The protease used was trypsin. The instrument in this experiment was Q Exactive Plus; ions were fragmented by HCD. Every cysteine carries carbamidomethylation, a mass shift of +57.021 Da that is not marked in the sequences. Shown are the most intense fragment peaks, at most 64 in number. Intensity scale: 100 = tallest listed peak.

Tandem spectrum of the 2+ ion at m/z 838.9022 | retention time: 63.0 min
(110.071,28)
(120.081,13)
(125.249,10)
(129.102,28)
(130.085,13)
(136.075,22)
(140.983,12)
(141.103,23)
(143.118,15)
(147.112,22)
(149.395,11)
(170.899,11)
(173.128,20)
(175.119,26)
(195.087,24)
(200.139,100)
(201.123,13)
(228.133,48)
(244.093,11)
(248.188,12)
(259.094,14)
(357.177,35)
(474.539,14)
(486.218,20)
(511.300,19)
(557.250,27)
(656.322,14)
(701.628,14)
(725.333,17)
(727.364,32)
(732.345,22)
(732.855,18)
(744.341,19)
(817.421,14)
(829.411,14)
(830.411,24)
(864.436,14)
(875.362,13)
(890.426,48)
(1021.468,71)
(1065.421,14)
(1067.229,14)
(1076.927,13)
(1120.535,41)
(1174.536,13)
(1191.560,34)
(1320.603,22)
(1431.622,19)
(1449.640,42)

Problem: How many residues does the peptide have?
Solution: It contains 15 residues.

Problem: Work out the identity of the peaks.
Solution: y1 +K at 147.112, y5 at 511.300, y7 +SE at 727.364, y8 +Y at 890.426, y9 +M at 1021.468, y10 +V at 1120.535, y11 +A at 1191.560, y12 +E at 1320.603, y13 +E at 1449.640, y13^2 at 725.333, b2 +NI at 228.133, b3 +E at 357.177, b4 +E at 486.218, b5 +A at 557.250, b6 +V at 656.322, b13 at 1431.622, y1-H2O at 129.102, y1-NH3 at 130.085, y11-NH3 at 1174.536, a2 at 200.139, int(HG) at 195.087, Imm-H at 110.071, Imm-Y at 136.075

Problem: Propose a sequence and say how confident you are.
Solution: NIEEAVMYSEHGAVK 99%

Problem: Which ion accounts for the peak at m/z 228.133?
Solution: The peak at m/z 228.133 comes from b2, that is, the first 2 residues (NI), charge 1+.

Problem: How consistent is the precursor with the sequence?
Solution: Compared with the calculated m/z (838.9011), the error amounts to +1.4 ppm.

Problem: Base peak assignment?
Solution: The peak at m/z 200.139 is the ion a2, which here means the first 2 residues (NI), charge 1+, minus CO.